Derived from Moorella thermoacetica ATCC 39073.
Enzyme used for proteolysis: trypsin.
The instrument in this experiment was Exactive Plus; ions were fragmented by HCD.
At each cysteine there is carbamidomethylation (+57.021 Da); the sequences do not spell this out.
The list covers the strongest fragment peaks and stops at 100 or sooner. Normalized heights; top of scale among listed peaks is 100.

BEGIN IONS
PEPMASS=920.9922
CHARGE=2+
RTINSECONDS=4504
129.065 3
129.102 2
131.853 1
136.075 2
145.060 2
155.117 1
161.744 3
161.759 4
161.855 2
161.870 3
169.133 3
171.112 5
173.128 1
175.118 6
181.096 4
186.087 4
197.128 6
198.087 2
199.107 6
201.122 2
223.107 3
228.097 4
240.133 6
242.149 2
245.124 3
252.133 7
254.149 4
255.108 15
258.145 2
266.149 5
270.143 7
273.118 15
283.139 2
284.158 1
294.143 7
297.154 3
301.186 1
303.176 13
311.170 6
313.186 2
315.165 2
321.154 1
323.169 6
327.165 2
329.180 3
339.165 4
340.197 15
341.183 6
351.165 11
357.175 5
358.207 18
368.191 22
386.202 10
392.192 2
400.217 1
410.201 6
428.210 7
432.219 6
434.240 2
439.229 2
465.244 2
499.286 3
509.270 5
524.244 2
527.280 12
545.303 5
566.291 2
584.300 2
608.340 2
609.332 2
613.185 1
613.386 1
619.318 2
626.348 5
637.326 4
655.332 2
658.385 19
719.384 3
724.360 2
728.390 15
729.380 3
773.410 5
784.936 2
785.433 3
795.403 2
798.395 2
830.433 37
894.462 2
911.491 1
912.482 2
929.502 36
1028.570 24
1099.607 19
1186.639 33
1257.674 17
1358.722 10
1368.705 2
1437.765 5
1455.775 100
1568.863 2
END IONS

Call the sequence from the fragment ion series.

The precursor sits at m/z 920.9922 with charge 2+, so the neutral mass is 1839.970 Da.

With water plus a proton (19.018) as the starting point, the y ladder from the C-terminus reads:
y1 175.118: +156.100 = R
y? 303.176: +128.058 = tentatively Q, or A + G, order unknown
y? 432.219: +129.043 = E
y? 545.303: +113.084 = L/I
y? 658.385: +113.082 = L/I
y? 773.410: +115.025 = D
y? 830.433: +57.023 = G
y? 929.502: +99.069 = V
y? 1028.570: +99.068 = V
y? 1099.607: +71.037 = A
y? 1186.639: +87.032 = S
y? 1257.674: +71.035 = A
y? 1358.722: +101.048 = T
y? 1455.775: +97.053 = P
y? 1568.863: +113.088 = L/I
Gap from the last y ion to MH+: 272.11 = an unread stretch

b series, N-terminal residue first, counted from a proton (1.007):
b? 129.065: +128.058 = tentatively Q, or A + G, order unknown
b? 186.087: +57.022 = G
b? 273.118: +87.031 = S
b? 386.202: +113.084 = L/I
b? 584.300: +198.098 = tentatively P + T, order unknown
b? 655.332: +71.032 = A
b? 912.482: +257.150 = tentatively E + K, or R + T, order unknown

That gives <128.058>GSLPTASAVVGDLLE<128.058>R; these steps do not settle the rest. Each L may be isoleucine.

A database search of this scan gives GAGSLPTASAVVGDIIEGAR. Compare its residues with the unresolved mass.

GA accounts for the 128.058 gap (calc. 128.059).
GA accounts for the 128.058 gap (calc. 128.059).
Total: 1839.969 Da calculated, 1839.970 Da from the precursor.

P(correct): 0.99
Annotated peaks:
129.07 b2
145.06 internal GS
171.11 internal AV
173.13 internal SL-CO
175.12 y1
181.10 internal PT-H2O
186.09 b3
199.11 internal PT
201.12 internal SL
240.13 internal GSL-H2O
245.12 a4
252.13 internal PTA-H2O
255.11 b4-H2O
258.15 internal GSL
270.14 internal PTA
273.12 b4
303.18 y3
329.18 internal AGSL
357.18 internal PTAS
358.21 a5
368.19 b5-H2O
386.20 b5
428.21 internal PTASA
432.22 y4
465.24 b6-H2O
527.28 internal PTASAV
545.30 y5
566.29 b7-H2O
584.30 b7
637.33 b8-H2O
655.33 b8
658.39 y6
719.38 y15-H2O++
724.36 b9-H2O
728.39 y15++
773.41 y7
784.94 y16++
785.43 y16++ 13C
795.40 b10-H2O
830.43 y8
894.46 b11-H2O
911.49 y9-H2O
912.48 b11
929.50 y9
1028.57 y10
1099.61 y11
1186.64 y12
1257.67 y13
1358.72 y14
1437.77 y15-H2O
1455.78 y15
1568.86 y16